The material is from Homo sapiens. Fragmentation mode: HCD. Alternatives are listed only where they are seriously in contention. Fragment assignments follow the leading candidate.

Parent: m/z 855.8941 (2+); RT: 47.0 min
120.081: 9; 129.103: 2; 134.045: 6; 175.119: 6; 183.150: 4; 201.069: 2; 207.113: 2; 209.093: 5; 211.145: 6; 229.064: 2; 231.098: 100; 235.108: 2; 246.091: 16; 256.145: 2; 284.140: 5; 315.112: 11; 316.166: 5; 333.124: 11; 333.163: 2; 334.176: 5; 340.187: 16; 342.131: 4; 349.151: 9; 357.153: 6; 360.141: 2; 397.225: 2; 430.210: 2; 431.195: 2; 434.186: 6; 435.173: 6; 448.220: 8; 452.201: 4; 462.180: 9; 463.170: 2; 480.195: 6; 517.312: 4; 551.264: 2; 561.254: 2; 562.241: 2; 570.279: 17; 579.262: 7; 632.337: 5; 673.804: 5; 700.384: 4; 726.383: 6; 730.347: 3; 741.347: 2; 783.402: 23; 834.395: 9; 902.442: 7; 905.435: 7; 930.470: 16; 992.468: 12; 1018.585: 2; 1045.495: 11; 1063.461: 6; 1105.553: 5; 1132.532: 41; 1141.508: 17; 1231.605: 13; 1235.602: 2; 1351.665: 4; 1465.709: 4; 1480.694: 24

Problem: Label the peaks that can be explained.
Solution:
ion	m/z
y1	134.045
y2	231.098
y3	360.141
y5	570.279
y6	726.383
y7	783.402
y8	930.470
y9	1045.495
y10	1132.532
y11	1231.605
y13	1465.709
b2	246.091
b3	333.124
b4	480.195
b5	579.262
b10	1141.508
b13	1480.694
y3-H2O	342.131
b2-NH3	229.064
b3-H2O	315.112
b4-H2O	462.180
b4-NH3	463.170
b5-H2O	561.254
a4	452.201
a5	551.264
int(PL-CO)	183.150
int(SF-CO)	207.113
int(PL)	211.145
int(SF)	235.108
int(SFV-H2O)	316.166
int(SFV)	334.176
int(PLE)	340.187
int(NSF)	349.151
int(NSFV)	448.220
imm(F)	120.081

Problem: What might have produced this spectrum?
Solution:
#1 MNSFVSDFGRPLEPD 99%

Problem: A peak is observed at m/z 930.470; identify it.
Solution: The ion y8 gives the peak at m/z 930.470; it corresponds to the last 8 residues (FGRPLEPD), charge 1+.